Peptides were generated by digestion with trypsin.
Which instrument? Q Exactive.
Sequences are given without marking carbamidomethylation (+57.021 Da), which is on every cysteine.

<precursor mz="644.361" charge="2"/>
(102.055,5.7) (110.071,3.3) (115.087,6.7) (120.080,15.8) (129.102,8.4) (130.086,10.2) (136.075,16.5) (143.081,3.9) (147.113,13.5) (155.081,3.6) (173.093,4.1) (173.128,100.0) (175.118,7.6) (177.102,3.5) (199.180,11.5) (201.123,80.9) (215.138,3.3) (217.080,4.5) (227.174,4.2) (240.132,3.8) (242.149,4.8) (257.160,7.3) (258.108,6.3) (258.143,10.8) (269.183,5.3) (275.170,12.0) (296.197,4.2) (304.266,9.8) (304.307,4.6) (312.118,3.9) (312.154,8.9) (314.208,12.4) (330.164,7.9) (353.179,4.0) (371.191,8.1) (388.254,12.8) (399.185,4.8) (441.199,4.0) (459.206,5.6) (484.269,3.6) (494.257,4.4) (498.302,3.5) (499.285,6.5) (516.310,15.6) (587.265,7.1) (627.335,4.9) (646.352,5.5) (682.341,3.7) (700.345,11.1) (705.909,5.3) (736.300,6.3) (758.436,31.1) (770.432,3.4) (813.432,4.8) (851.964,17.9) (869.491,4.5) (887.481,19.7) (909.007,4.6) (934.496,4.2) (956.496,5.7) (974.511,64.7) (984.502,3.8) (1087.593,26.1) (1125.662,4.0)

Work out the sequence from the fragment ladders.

Given a precursor m/z of 644.361 and a charge of 2+, the neutral mass equals 1286.707 Da.

Reading the y ions from the C-terminus, with water plus a proton (19.018) as the start:
y1 147.113: +128.095 = K
y2 275.170: +128.057 = Q
y3 388.254: +113.084 = L/I
y4 516.310: +128.056 = Q
y6 758.436: +242.126 = a mass that would fit E + L/I, or K + N
y7 887.481: +129.045 = E
y8 974.511: +87.030 = S
y9 1087.593: +113.082 = L/I
From the final y ion to the whole peptide (MH+): 200.12 = a mass that would fit L/I + S, or T + V

The b ions, taken from the N-terminus, build up from a proton (1.007):
b2 201.123: +200.116 = a mass that would fit L/I + S, or T + V
b3 314.208: +113.085 = L/I

Sequence with mass gaps: <gap 200.116>LSE<gap 242.126>QLQK. Each L may be isoleucine.

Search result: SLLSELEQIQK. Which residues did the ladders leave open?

200.116 Da is SL, whose residues add up to 200.116.
242.126 Da is LE, whose residues add up to 242.127.
The whole peptide comes to 1286.708 Da, against 1286.707 measured.

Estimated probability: 0.99
Peak identities:
- a2, 173.128
- b2, 201.123
- y8, 974.511
- y6, 758.436
- y9, 1087.593
- y7, 887.481
- y4, 516.310
- y1, 147.113
- y3, 388.254
- b3, 314.208
- y2, 275.170
- int. LL-CO, 199.180
- y2-NH3, 258.143
- y1-NH3, 130.086
- int. LSE-H2O, 312.154
- y1-H2O, 129.102
- int. LEQ, 371.191
- int. LSE, 330.164
- y2-H2O, 257.160
- y4-NH3, 499.285
- int. EQ, 258.108
- imm. E, 102.055
- y8-H2O, 956.496
- int. SELE, 459.206
- y5-H2O, 627.335
- int. QI, 242.149
- int. SE, 217.080
- int. LL, 227.174
- b3-H2O, 296.197
- int. LEQ-H2O, 353.179
- y4-H2O, 498.302